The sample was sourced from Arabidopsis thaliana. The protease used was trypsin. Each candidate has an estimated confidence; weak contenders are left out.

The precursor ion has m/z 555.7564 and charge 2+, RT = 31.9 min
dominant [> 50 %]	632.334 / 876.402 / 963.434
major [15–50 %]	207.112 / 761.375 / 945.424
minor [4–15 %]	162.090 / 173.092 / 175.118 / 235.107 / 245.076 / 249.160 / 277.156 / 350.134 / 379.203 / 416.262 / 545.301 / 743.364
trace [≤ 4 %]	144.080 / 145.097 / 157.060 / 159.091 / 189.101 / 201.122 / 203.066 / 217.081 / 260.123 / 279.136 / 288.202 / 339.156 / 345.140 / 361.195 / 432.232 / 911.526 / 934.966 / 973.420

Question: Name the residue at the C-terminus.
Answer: Arginine (R).

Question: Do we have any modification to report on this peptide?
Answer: No, there is none to report.

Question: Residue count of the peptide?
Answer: It contains 9 residues.

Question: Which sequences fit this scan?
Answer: FSDESEQIR (99%)

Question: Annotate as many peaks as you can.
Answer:
876.402,y(7)
963.434,y(8)
632.334,y(5)
761.375,y(6)
207.112,a(2)
945.424,y(8)-H2O
175.118,y(1)
545.301,y(4)
235.107,b(2)
416.262,y(3)
743.364,y(6)-H2O
245.076,int. DE
350.134,b(3)
203.066,int. SD
288.202,y(2)
345.140,int. SEQ
217.081,int. ES

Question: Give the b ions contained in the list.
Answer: b2 and b3.